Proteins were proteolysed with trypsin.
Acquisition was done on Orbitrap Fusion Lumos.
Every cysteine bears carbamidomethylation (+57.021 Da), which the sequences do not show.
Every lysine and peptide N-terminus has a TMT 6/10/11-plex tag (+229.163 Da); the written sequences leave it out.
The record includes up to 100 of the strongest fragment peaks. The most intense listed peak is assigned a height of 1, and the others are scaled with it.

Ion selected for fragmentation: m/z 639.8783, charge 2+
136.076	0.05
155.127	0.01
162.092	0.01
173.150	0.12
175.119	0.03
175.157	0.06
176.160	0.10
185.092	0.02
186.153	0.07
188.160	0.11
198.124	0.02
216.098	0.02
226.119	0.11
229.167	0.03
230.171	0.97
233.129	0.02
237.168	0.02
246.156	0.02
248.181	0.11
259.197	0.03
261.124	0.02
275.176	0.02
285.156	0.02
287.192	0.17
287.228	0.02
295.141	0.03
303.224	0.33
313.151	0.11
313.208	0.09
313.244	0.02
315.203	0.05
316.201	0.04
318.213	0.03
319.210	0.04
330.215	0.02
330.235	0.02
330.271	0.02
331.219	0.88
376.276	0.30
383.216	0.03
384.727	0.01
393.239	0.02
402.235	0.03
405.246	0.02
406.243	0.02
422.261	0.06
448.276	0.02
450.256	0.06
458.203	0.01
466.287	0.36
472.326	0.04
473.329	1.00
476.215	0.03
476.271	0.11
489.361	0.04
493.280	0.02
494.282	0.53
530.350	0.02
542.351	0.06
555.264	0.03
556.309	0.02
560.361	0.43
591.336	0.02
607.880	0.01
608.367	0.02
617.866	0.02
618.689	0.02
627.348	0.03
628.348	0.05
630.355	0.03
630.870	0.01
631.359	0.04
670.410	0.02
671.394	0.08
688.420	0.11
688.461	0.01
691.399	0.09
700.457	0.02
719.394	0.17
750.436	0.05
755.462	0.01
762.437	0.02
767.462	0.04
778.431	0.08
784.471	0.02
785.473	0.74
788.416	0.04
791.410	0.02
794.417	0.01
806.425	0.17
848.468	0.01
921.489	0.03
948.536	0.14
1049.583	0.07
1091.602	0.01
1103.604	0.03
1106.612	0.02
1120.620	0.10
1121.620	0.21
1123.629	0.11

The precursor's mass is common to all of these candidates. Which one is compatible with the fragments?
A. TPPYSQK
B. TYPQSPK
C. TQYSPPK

Pick B, TYPQSPK. Ion types: b and y; matched: 3 for A, 12 for B and 5 for C.

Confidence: 0.99
Fragment assignments:
376.276	y1
473.329	y2
560.361	y3
688.420	y4
785.473	y5
393.239	y5^2
948.536	y6
331.219	b1
494.282	b2
591.336	b3
719.394	b4
806.425	b5
542.351	y3-H2O
670.410	y4-H2O
671.394	y4-NH3
767.462	y5-H2O
384.727	y5-NH3^2
476.271	b2-H2O
788.416	b5-H2O
303.224	a1
466.287	a2
691.399	a4
778.431	a5
630.870	precursor-H2O^2
631.359	precursor-NH3^2
185.092	int. SP
198.124	int. PQ-CO
216.098	int. QS
226.119	int. PQ
233.129	int. YP-CO
261.124	int. YP
295.141	int. PQS-H2O
313.151	int. PQS
476.215	int. YPQS
136.076	Y immonium
230.171	cleaved tag